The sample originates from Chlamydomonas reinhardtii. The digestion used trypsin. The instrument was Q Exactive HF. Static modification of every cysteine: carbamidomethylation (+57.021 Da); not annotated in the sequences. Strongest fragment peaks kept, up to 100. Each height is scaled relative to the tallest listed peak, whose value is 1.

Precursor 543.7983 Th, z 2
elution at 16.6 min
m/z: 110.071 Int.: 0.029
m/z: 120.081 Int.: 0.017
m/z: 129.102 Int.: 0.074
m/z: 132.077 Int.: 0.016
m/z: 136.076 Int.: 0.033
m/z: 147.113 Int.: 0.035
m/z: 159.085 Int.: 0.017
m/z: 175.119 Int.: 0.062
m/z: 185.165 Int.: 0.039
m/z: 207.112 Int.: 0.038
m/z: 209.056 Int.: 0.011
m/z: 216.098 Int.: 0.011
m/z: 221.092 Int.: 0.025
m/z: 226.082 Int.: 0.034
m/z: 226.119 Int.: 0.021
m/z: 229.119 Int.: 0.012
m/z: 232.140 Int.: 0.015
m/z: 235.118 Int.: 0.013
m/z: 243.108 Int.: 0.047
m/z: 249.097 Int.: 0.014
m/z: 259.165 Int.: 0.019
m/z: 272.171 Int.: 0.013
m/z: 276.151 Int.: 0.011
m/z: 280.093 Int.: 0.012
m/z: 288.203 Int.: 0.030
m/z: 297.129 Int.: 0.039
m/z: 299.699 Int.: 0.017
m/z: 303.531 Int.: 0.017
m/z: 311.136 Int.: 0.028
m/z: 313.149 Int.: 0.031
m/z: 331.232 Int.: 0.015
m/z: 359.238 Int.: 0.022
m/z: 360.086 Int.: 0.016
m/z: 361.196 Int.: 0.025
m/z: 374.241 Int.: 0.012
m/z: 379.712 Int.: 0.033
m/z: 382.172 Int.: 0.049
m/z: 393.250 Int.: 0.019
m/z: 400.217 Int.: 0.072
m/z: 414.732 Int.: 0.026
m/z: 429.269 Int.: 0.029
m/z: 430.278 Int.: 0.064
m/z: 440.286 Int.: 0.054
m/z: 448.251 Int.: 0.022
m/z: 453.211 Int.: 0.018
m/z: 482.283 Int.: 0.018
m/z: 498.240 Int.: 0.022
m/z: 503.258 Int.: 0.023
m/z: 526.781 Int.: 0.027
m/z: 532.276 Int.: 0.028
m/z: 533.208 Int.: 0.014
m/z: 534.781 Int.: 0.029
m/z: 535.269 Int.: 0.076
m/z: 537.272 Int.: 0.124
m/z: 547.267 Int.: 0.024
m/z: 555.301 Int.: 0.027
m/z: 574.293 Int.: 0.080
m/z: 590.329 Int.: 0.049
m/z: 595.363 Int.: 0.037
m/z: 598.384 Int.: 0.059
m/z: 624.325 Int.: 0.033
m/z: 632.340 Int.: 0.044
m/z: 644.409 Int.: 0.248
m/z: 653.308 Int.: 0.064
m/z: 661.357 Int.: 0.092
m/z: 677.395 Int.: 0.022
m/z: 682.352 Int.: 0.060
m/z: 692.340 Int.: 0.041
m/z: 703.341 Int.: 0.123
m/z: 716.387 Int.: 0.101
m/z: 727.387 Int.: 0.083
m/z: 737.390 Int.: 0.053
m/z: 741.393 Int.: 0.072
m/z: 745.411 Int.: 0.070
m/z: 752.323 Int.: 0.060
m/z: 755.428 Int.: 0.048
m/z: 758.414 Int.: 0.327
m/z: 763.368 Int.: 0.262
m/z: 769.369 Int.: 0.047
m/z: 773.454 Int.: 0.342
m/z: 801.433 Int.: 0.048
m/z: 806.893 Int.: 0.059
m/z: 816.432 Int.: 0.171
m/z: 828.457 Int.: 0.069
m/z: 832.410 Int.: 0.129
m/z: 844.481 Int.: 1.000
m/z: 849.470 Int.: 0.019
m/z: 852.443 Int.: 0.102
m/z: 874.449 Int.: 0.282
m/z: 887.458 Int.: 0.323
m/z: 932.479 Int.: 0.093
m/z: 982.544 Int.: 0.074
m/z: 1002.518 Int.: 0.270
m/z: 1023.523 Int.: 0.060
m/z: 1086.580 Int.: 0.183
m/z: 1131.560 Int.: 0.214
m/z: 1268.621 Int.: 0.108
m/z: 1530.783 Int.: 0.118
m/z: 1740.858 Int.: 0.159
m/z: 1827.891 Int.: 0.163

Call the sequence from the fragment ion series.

The precursor appears at m/z 543.7983 with charge 2+; its neutral mass is 1085.582 Da.

y series, C-terminal end first, starting from the mass of water plus a proton (19.018):
y1 175.119: +156.101 = R
y2 288.203: +113.084 = L/I
y3 359.238: +71.035 = A
y4 430.278: +71.040 = A
y6 644.409: +214.131 = a gap, perhaps L/I + T
y7 773.454: +129.045 = E
y8 844.481: +71.027 = A
Between the last y ion and the whole peptide (MH+): 242.11 = a gap, perhaps E + L/I, or N + Q

These singly charged ions give only part of the sequence: <gap 242.11>AE<gap 214.131>AALR. Each L may be isoleucine.

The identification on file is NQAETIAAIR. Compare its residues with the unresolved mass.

242.11 = NQ (calculated 242.102)
214.131 = TI (calculated 214.132)
Its calculated mass is 1085.583 Da, and the precursor gives 1085.582.

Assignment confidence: high, 99%
What each peak is: y1 = 175.119, y2 = 288.203, y3 = 359.238, y4 = 430.278, y6 = 644.409, y7 = 773.454, y8 = 844.481, b2 = 243.108, b2-NH3 = 226.082